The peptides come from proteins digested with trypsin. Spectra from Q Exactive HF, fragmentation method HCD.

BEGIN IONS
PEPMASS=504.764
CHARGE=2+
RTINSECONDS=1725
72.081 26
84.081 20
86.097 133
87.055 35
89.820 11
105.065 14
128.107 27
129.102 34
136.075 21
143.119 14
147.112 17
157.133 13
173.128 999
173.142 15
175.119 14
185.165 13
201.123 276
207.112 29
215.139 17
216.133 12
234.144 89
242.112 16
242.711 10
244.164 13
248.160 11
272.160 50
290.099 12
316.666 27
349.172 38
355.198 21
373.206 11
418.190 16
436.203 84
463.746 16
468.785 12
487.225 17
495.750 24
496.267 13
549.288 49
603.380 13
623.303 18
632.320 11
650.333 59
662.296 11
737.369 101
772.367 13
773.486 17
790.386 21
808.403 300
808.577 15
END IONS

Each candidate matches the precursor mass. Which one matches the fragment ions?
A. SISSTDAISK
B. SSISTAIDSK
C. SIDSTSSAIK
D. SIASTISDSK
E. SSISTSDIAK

It is D, SIASTISDSK.

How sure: 0.99
Ion assignments:
- a2, 173.128
- y8, 808.403
- b2, 201.123
- imm L/I, 86.097
- y7, 737.369
- y2, 234.144
- y4, 436.203
- y6, 650.333
- b3, 272.160
- y5, 549.288
- y3, 349.172
- y1-H2O, 129.102
- y6-H2O(2+), 316.666
- y8-H2O, 790.386
- imm K-NH3, 84.081
- int TI, 215.139
- y1, 147.112
- y4-H2O, 418.190
- a3, 244.164
- int SDS, 290.099
- y2-H2O, 216.133
- int IAST, 373.206
- y6-H2O, 632.320